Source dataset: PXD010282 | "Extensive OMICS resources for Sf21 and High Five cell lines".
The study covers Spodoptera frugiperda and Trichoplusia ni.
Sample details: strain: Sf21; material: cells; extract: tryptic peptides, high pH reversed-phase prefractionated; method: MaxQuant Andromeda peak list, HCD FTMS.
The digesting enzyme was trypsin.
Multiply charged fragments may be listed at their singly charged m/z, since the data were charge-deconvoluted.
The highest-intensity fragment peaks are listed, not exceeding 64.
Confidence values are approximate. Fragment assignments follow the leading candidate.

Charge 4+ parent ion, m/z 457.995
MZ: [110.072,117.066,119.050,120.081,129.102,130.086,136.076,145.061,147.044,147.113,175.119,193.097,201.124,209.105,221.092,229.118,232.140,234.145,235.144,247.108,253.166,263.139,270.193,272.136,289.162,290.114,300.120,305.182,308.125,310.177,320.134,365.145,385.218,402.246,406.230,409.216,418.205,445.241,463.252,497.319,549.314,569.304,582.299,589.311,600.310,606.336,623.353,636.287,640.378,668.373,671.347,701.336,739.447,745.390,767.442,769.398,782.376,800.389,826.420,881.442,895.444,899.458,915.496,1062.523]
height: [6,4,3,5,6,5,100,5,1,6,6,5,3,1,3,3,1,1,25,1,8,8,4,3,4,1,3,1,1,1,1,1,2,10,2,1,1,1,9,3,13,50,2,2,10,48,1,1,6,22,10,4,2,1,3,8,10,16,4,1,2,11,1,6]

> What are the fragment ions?
y(1)+ +K at 147.113, y(3)+ +GT at 305.182, y(4)+ +T at 406.230, y(5)+ +G at 463.252, y(6)+ +H at 600.310, y(7)+ +A at 671.347, y(8)+ +E at 800.389, y(9)+ +V at 899.458, y(10)+ +Y at 1062.523, b(2)+ +LR at 270.193, b(5)+ +PSD at 569.304, b(6)+ +V at 668.373, b(7)+ +V at 767.442, y(1)-H2O+ at 129.102, y(1)-NH3+ at 130.086, y(5)-H2O+ at 445.241, y(6)-H2O+ at 582.299, y(8)-H2O+ at 782.376, y(9)-H2O+ at 881.442, b(2)-NH3+ at 253.166, b(3)-H2O++ at 175.119, a(6)+ at 640.378, a(7)+ at 739.447, int VE-CO at 201.124, int AH at 209.105, int VE at 229.118, int VY-CO at 235.144, int VY at 263.139, int PSD at 300.120, imm. H at 110.072, imm. Y at 136.076

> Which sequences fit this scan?
LRPSDVVYVEAHGTGTK [0.99]

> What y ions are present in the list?
y1, y3, y4, y5, y6, y7, y8, y9 and y10.

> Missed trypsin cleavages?
Count: 0.

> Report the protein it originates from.
Fatty acid synthase (SFRICE_016610, A0A2H1WN88, Spodoptera frugiperda), residues 357 to 373; number of other genes with the same peptide: 2.

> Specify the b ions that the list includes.
b2, b5, b6 and b7.